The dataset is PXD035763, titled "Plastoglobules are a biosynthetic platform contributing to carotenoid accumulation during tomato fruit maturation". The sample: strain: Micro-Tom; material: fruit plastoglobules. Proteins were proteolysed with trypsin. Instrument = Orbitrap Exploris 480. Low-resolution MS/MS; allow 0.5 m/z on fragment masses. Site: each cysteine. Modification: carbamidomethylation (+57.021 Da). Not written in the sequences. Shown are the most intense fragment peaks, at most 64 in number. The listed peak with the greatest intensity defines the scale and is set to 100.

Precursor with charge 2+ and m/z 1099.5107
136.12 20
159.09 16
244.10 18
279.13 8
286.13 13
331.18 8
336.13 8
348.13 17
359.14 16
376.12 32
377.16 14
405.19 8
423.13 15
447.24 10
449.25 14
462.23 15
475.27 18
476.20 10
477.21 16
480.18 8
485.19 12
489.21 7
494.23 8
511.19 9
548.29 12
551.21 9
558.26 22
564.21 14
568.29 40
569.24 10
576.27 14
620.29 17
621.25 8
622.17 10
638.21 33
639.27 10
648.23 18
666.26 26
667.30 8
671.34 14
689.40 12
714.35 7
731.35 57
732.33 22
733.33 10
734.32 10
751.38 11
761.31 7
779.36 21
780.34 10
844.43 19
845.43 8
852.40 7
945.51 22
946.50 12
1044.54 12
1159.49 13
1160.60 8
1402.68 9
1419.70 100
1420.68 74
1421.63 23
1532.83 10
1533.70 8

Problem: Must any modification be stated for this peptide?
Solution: No modification to report.

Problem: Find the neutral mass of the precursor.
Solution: The neutral mass is 2197.007 Da, from (m/z − 1.00728) × 2.

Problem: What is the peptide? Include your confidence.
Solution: {"SGYDGWIPYDVTIYGYNSK": "confident, 99%"}

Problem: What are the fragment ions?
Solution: y12 1419.70, y12 M+1 1420.68, y6 731.35, y5 568.29, a6 638.21, b6 666.26, y8 945.51, y6 M+1 732.33, b7 779.36, immonium Y 136.12, y7 844.43, b6-H2O 648.23, y3 348.13, immonium W 159.09, b4 423.13, b5-H2O 462.23, y10 1159.49, y8 M+1 946.50, y9 1044.54, a7 751.38, b7 M+1 780.34, y5 M+1 569.24, y13 1532.83, y5-NH3 551.21, y12-NH3 1402.68, y4 511.19, b4-H2O 405.19, y3-NH3 331.18, b5 480.18, b6 M+1 667.30, y7 M+1 845.43, y13 M+1 1533.70, y10 M+1 1160.60, y4-NH3 494.23, y6-NH3 714.35, b7-H2O 761.31

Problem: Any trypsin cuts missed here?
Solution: Missed cleavages: none.

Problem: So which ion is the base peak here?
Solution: What appears at m/z 1419.70 is y12, namely the last 12 residues (PYDVTIYGYNSK), charge 1+.